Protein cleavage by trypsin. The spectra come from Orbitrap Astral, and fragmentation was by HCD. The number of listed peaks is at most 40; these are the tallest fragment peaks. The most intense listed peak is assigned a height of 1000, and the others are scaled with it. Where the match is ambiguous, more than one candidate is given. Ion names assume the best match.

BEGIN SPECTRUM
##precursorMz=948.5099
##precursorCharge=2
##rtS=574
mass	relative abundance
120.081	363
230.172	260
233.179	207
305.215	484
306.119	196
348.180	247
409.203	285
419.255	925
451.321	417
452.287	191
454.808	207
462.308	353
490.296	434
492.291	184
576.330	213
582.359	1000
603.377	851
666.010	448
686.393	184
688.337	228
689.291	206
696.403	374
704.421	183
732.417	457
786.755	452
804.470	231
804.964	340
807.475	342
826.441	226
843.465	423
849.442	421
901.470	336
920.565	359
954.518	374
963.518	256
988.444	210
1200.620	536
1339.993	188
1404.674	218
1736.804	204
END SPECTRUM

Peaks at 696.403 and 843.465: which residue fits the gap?
It works out to 147.062, which fits phenylalanine (F) (residue mass 147.068).

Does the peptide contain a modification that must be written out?
Yes (a TMTpro tag on the N-terminus and a TMTpro tag on K11).

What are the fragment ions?
451.321: y1+
582.359: y2+
696.403: y3+
843.465: y4+
419.255: b1+
490.296: b2+
603.377: b3+
732.417: b4+
1200.620: b8+
826.441: y4-NH3+
704.421: a4+
120.081: immonium F
305.215: whole tag

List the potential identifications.
[+304.2071]-NALESYAFNMK[+304.2071]
Probability correct: 99%
Could also be: none

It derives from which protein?
Heat shock 70 kDa protein 1-like (HSPA1L, P34931), residues 542 to 552; the same sequence is also encoded elsewhere (other genes: 1).

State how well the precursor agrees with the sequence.
With a calculated m/z of 948.5127, the error comes to -2.9 ppm.